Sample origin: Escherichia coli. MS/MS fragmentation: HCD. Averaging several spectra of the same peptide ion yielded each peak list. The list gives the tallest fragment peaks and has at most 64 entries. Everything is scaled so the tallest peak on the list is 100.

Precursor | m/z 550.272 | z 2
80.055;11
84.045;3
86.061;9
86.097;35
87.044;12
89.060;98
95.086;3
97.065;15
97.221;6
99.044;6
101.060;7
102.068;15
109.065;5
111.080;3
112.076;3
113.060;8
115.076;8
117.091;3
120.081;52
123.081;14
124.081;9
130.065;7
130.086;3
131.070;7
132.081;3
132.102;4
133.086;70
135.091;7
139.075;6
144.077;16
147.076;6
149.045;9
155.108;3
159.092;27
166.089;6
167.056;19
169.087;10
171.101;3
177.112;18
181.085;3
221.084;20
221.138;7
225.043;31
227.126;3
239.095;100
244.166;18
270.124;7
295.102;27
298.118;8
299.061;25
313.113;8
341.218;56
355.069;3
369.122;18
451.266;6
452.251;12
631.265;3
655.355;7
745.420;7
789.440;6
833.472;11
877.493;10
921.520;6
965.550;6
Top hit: Q(pyro)WFWQPPK - secure
Mods: cyclisation to pyroglutamate on Q1
Theoretical neutral mass: 1098.5287 Da
Backbone bonds with an ion: 5 of 7
Taxon: Escherichia coli
Assignments:
84.045  a1
120.081  F immonium
130.086  y1-NH3
159.092  W immonium
244.166  y2
270.124  a2
298.118  b2
341.218  y3
451.266  y4-H2O
452.251  y4-NH3
631.265  b4
655.355  y5